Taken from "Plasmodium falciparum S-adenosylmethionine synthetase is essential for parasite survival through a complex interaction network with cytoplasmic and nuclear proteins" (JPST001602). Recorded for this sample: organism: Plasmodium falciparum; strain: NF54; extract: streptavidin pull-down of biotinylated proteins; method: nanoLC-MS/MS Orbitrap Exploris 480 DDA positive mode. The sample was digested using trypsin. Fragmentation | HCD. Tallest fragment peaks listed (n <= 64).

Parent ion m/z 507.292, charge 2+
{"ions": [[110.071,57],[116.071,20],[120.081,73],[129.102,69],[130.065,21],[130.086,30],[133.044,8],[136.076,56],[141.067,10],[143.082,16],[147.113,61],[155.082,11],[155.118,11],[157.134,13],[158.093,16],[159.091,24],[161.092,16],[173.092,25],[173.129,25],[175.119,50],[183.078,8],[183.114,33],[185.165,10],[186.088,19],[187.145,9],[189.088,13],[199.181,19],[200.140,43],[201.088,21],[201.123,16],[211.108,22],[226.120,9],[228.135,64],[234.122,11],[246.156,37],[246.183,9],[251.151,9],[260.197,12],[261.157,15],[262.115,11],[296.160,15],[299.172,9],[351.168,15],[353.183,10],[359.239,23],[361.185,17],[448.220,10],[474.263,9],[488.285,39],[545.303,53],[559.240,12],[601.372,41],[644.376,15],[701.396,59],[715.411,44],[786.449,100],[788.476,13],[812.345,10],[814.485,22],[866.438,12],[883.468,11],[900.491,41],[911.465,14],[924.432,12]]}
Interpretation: LNANLEALR
Posterior probability: 99%
Chemical formula: C43H76N14O14 | Calculated monoisotopic mass: 1012.5665 Da | Share of listed intensity explained: 31% | Backbone bonds with an ion: 7 of 8 | Precursor neutral mass: 1012.569 Da | Order not fixed by the main ion series: A7-L8
Ions assigned:
- 158.09: y1-NH3
- 175.12: y1
- 200.14: a2
- 211.11: b2-NH3
- 228.14: b2
- 299.17: b3
- 359.24: y3
- 488.29: y4
- 601.37: y5
- 715.41: y6
- 786.45: y7
- 883.47: y8-NH3
- 900.49: y8